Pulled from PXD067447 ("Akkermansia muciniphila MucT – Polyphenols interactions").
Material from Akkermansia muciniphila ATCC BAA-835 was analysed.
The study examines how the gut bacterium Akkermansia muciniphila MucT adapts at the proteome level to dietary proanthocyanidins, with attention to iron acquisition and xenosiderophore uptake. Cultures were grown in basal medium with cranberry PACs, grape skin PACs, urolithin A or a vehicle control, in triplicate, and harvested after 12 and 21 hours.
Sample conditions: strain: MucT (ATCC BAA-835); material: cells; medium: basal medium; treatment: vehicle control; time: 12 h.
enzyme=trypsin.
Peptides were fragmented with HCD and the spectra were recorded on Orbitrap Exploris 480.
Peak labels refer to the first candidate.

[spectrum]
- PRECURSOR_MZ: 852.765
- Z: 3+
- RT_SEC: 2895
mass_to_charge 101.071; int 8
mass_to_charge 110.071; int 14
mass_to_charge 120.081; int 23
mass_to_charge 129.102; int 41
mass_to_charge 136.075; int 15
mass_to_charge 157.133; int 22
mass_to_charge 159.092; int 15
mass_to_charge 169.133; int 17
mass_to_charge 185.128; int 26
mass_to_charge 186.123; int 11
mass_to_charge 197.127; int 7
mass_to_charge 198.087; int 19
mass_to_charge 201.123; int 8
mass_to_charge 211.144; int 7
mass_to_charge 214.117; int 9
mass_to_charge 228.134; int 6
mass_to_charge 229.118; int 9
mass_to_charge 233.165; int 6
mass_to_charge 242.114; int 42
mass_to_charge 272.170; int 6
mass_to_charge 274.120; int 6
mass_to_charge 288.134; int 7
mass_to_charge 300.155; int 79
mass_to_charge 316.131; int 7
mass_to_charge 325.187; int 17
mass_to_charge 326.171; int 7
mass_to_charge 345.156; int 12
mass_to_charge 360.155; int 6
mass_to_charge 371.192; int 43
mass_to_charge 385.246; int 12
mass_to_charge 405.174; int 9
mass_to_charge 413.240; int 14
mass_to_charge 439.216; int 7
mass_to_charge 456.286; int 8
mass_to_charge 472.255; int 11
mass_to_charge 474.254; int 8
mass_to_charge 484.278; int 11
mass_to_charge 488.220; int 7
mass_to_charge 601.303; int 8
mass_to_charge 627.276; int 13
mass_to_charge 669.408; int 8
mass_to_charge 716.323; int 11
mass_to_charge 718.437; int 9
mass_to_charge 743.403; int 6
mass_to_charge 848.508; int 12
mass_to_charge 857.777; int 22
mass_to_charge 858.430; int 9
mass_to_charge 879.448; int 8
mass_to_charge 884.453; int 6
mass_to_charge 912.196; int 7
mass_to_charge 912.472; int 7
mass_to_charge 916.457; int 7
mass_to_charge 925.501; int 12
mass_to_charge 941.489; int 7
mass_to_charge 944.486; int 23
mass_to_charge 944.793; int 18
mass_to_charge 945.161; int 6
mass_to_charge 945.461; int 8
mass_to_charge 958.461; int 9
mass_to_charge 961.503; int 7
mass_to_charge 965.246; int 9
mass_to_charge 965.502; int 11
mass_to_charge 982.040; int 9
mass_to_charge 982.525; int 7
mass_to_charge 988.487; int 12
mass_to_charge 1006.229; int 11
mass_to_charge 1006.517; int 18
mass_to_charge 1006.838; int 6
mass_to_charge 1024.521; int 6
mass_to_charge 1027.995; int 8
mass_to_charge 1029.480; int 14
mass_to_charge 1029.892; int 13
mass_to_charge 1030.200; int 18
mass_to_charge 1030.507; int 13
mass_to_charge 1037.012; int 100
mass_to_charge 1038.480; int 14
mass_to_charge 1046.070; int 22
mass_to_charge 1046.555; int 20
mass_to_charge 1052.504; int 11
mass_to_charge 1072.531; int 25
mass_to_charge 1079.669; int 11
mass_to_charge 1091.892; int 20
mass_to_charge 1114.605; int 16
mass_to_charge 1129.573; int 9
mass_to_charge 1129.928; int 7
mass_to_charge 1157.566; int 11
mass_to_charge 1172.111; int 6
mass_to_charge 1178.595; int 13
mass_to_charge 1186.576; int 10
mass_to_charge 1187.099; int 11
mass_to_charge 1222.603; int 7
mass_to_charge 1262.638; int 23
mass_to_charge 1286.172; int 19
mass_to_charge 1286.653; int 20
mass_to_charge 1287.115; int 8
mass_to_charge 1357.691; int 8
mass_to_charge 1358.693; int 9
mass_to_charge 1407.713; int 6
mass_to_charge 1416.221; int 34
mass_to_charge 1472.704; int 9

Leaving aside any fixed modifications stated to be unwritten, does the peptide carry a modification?
No reportable modification.

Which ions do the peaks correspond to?
439.22: y3 +YEK
627.28: y5 +GM
1029.48: y9
1157.57: y10 +K
1357.69: y12 +SI
1472.70: y13 +D
879.45: y16++ +TAL
988.49: y18++ +SM
1037.01: y19++ +P
1072.53: y20++ +A
1186.58: y22++ +DL
185.13: b2 +IA
300.16: b3 +D
413.24: b4 +L
484.28: b5 +A
1286.65: b13
965.50: b19++
129.10: y1-H2O
1028.00: y19-H2O++
157.13: a2
385.25: a4
456.29: a5
316.13: PSM internal
371.19: ADLA internal
488.22: PSMTA internal
601.30: PSMTAL internal
136.08: immonium Y
1358.69: y12 isotope

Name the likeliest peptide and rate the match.
IADLAPSMTALDSIKASMLGMYEK
Match confidence: very high

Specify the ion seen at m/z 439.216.
Peak at m/z 439.216, assigned y3: the last 3 residues (YEK), charge 1+.

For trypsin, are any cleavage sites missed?
Uncut after K15; total 1.

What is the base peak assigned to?
The peak at m/z 1037.012 is y19++: the last 19 residues (PSMTALDSIKASMLGMYEK), charge 2+.

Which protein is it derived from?
Uncharacterized protein (Amuc_0513, B2UNY1), residues 401 to 424.